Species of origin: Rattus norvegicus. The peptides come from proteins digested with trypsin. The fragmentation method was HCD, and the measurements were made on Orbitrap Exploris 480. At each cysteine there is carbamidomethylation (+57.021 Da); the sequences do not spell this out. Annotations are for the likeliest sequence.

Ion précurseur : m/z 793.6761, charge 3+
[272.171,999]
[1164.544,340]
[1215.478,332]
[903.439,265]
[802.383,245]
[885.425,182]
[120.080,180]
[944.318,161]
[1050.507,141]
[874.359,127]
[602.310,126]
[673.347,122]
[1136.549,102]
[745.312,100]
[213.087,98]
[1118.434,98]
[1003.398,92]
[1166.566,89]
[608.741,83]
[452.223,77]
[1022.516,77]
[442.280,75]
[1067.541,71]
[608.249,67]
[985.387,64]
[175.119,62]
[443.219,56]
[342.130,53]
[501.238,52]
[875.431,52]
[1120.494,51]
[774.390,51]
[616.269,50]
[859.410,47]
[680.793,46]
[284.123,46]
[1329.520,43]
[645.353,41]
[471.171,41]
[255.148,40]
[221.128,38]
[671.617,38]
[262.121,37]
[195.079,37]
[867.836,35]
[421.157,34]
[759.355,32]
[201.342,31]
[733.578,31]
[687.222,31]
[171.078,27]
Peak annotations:
y1 +R 175.119
y2 +P 272.171
y4 +ND 501.238
y5 +D 616.269
y6 +E 745.312
y7 +E 874.359
y8 +E 1003.398
y9 +D 1118.434
y10 +P 1215.478
y10^2 608.249
y11 +N 1329.520
b4 442.280
b5 +C 602.310
b6 +A 673.347
b7 +E 802.383
b8 +T 903.439
b8^2 452.223
b9 +F 1050.507
b10 +N 1164.544
y2-NH3 255.148
y8-H2O 985.387
b2-NH3^2 120.080
b8-H2O 885.425
b8-H2O^2 443.219
a6 645.353
a7 774.390
a9 1022.516
a10 1136.549
PD internal 213.087
FN internal 262.121
PDE internal 342.130
PDEE internal 471.171
Proposed peptide: RVSVCAETFNPDEEEDNDPR
Chance of being right: 0.99
Runners-up: none in contention
Monoisotopic mass: 2378.0081 Da | Precursor mass error: -0.7 ppm | Intensity explained: 82% | Cleavages seen: 15 of 19 | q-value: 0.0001 | Stretches of unproven order: R1-V4, N17-D18